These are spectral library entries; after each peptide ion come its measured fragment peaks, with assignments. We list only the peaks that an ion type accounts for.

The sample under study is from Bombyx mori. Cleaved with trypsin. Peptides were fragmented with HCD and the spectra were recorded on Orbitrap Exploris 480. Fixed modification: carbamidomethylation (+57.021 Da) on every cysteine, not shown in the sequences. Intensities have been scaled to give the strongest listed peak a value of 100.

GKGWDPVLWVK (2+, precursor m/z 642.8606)
1099.595	14 y9+
856.490	13 y7+
853.459	13 b8+
741.474	37 y6+
740.379	8 b7+
633.864	9 precursor-H2O++
545.347	16 y4+
544.250	12 b5+
496.291	13 PVLW internal
432.263	28 y3+
312.157	11 b6-H2O++
310.214	25 PVL internal
246.181	23 y2+
186.124	50 b2+
169.097	15 b2-NH3+
159.092	100 immonium W
147.113	53 y1+
Posterior probability: 0.99

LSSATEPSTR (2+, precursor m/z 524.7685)
935.446	49 y9+
848.414	79 y8+
761.385	35 y7+
690.345	54 y6+
516.251	18 precursor-NH3++
460.253	100 y4+
415.707	14 y8-H2O++
270.145	20 b3-H2O+
201.124	37 b2+
183.113	18 b2-H2O+
175.120	60 y1+
173.129	38 a2+
158.093	12 y1-NH3+
Posterior probability: 0.99

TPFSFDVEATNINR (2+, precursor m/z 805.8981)
1412.687	59 y12+
1265.617	100 y11+
1178.583	59 y10+
1031.513	87 y9+
923.427	31 b8+
916.486	57 y8+
817.419	71 y7+
796.888	12 precursor-H2O++
755.370	16 y13++
695.300	13 b6+
688.376	45 y6+
617.347	17 y5+
594.255	18 PFSFD internal
433.211	22 b4+
415.196	16 b4-H2O+
346.178	24 b3+
332.163	15 PFS internal
328.166	14 b3-H2O+
245.129	24 PF internal
235.110	12 FS internal
217.135	33 PF-CO internal
207.114	14 FS-CO internal
199.108	41 b2+
175.120	38 y1+
171.113	54 a2+
Posterior probability: 0.99